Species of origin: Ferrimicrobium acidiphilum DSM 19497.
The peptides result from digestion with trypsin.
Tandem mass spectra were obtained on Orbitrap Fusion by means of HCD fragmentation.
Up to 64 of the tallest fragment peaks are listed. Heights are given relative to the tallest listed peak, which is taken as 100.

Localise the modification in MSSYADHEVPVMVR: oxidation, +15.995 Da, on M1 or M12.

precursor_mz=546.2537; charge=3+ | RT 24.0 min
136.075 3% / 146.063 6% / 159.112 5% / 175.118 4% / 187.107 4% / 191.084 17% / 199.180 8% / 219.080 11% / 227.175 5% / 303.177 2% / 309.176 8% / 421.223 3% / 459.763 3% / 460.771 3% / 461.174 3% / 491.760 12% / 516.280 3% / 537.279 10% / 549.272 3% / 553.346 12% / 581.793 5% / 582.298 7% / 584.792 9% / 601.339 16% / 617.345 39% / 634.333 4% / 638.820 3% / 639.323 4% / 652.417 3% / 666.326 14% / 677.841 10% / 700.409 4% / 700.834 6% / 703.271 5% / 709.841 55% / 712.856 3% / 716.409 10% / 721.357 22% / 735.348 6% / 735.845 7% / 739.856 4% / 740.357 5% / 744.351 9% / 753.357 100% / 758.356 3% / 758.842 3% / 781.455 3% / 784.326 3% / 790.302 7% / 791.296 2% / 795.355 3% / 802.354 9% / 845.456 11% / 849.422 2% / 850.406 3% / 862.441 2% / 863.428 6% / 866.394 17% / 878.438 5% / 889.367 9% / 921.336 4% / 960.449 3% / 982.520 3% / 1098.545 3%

M12 bears the modification, and the peptide is MSSYADHEVPVM(+15.99)VR. The site that agrees with y5 at 617.345, y12(2+) at 709.841 and y13(2+) at 753.357 is M12 and not M1.

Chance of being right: 0.99
Ions assigned: {"175.118": "y1", "421.223": "y3", "617.345": "y5", "309.176": "y5(2+)", "716.409": "y6", "845.456": "y7", "982.520": "y8", "491.760": "y8(2+)", "549.272": "y9(2+)", "584.792": "y10(2+)", "666.326": "y11(2+)", "709.841": "y12(2+)", "753.357": "y13(2+)", "219.080": "b2", "921.336": "b8", "461.174": "b8(2+)", "553.346": "y5-64", "652.417": "y6-64", "781.455": "y7-64", "459.763": "y8-64(2+)", "677.841": "y12-64(2+)", "700.834": "y12-18(2+)", "721.357": "y13-64(2+)", "744.351": "y13-18(2+)", "191.084": "a2", "136.075": "Y immonium"}